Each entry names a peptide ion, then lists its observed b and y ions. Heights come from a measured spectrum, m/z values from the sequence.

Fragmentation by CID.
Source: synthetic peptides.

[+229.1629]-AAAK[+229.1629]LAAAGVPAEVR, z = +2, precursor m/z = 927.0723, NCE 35
274.1874	13	y(2)
301.2073	10	b(1)
372.2444	6	b(2)
403.2299	2	y(3)
443.2816	7	b(3)
474.2671	3	y(4)
528.3525	14	b(7)++
563.8711	5	b(8)++
571.3198	68	y(5)
592.3818	32	b(9)++
641.9160	53	b(10)++
670.3882	10	y(6)
690.4424	3	b(11)++
705.9351	14	y(12)++
725.9609	9	b(12)++
727.4097	37	y(7)
741.4537	14	y(13)++
776.9722	29	y(14)++
790.4822	17	b(13)++
798.4468	39	y(8)
800.5394	58	b(4)
840.0164	15	b(14)++
869.4839	43	y(9)
913.6235	29	b(5)
940.5211	39	y(10)
984.6606	44	b(6)
1053.6051	42	y(11)
1055.6978	53	b(7)
1126.7349	35	b(8)
1183.7563	46	b(9)
1282.8247	100	b(10)
1410.8630	14	y(12)
1450.9146	4	b(12)
1481.9001	15	y(13)
1552.9373	16	y(14)
1579.9572	38	b(13)
1679.0256	20	b(14)

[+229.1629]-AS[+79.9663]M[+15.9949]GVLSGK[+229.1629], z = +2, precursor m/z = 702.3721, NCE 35
301.2073	16	b(1)
376.2757	24	y(1)
433.2972	52	y(2)
468.2057	26	b(2)
520.3292	62	y(3)
615.2411	17	b(3)
633.4133	100	y(4)
672.2626	25	b(4)
732.4817	16	y(5)
771.3309	55	b(5)
789.5032	54	y(6)
884.4150	39	b(6)
936.5386	60	y(7)
971.4470	3	b(7)
1028.4685	5	b(8)
1103.5370	6	y(8)

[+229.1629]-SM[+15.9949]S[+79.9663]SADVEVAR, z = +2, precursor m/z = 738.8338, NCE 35
246.1561	5	y(2)
317.2022	9	b(1)
345.2245	24	y(3)
423.7194	2	y(8)++
464.2376	5	b(2)
474.2671	16	y(4)
573.3355	100	y(5)
580.7363	2	y(10)++
631.2360	7	b(3)
688.3624	18	y(6)
718.2680	40	b(4)
759.3995	16	y(7)
789.3051	8	b(5)
846.4316	62	y(8)
904.3321	53	b(6)
1003.4005	13	b(7)
1013.4299	5	y(9)
1132.4431	19	b(8)
1160.4653	5	y(10)
1231.5115	4	b(9)
1302.5486	16	b(10)

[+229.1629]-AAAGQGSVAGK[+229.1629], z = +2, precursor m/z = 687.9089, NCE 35
301.2073	63	b(1)
345.7210	5	y(5)++
372.2444	71	b(2)
374.2318	4	y(6)++
376.2757	23	y(1)
433.2972	80	y(2)
438.2610	5	y(7)++
443.2816	65	b(3)
466.7718	3	y(8)++
500.3030	38	b(4)
502.2903	10	y(9)++
504.3343	95	y(3)
603.4027	44	y(4)
628.3616	97	b(5)
690.4348	2	y(5)
747.4562	94	y(6)
772.4151	37	b(7)
871.4835	48	b(8)
875.5148	21	y(7)
932.5363	100	y(8)
942.5206	53	b(9)
999.5421	9	b(10)
1003.5734	64	y(9)
1074.6105	65	y(10)

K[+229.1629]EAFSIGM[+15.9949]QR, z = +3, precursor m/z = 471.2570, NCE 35
175.1190	7	y(1)
244.1575	1	b(2)++
254.1208	1	y(4)++
279.6761	1	b(3)++
303.1775	4	y(2)
310.6629	9	y(5)++
353.2103	6	b(4)++
354.1789	23	y(6)++
396.7263	14	b(5)++
427.7131	18	y(7)++
450.2129	98	y(3)
453.2683	100	b(6)++
463.2317	33	y(8)++
481.7791	4	b(7)++
487.3078	7	b(2)
507.2344	70	y(4)
527.7529	40	y(9)++
555.2968	9	b(8)++
558.3448	16	b(3)
619.3260	19	b(9)++
620.3185	20	y(5)
705.4133	10	b(4)
707.3505	12	y(6)
792.4453	4	b(5)

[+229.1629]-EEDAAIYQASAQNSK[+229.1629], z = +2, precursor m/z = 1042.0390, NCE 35
359.2128	9	b(1)
376.2757	17	y(1)
463.3078	12	y(2)
488.2554	14	b(2)
531.7907	4	y(8)++
577.3507	19	y(3)
603.2823	100	b(3)
674.3195	31	b(4)
705.4092	16	y(4)
745.3566	80	b(5)
776.4464	21	y(5)
858.4406	80	b(6)
862.9363	4	y(14)++
863.4784	48	y(6)
934.5155	48	y(7)
1021.5040	35	b(7)
1062.5741	27	y(8)
1149.5625	30	b(8)
1220.5996	27	b(9)
1225.6375	81	y(9)
1307.6317	11	b(10)
1338.7214	25	y(10)
1378.6688	4	b(11)
1409.7587	16	y(11)
1480.7958	55	y(12)
1506.7274	10	b(12)
1595.8226	8	y(13)
1620.7703	5	b(13)
1707.8024	5	b(14)
1724.8652	6	y(14)

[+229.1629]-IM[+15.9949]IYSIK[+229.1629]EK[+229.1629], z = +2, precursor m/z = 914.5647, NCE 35
343.2543	36	b(1)
376.2757	74	y(1)
488.3338	7	y(4)++
490.2897	26	b(2)
505.3183	35	y(2)
531.8498	11	y(5)++
603.3737	32	b(3)
613.3815	11	y(6)++
662.4092	8	b(7)++
669.9235	12	y(7)++
726.9305	39	b(8)++
743.4412	38	y(8)++
766.4371	37	b(4)
853.4691	22	b(5)
862.5762	74	y(3)
966.5532	19	b(6)
975.6603	31	y(4)
1062.6923	78	y(5)
1225.7556	100	y(6)
1323.8110	19	b(7)
1338.8397	42	y(7)
1452.8536	51	b(8)
1485.8751	44	y(8)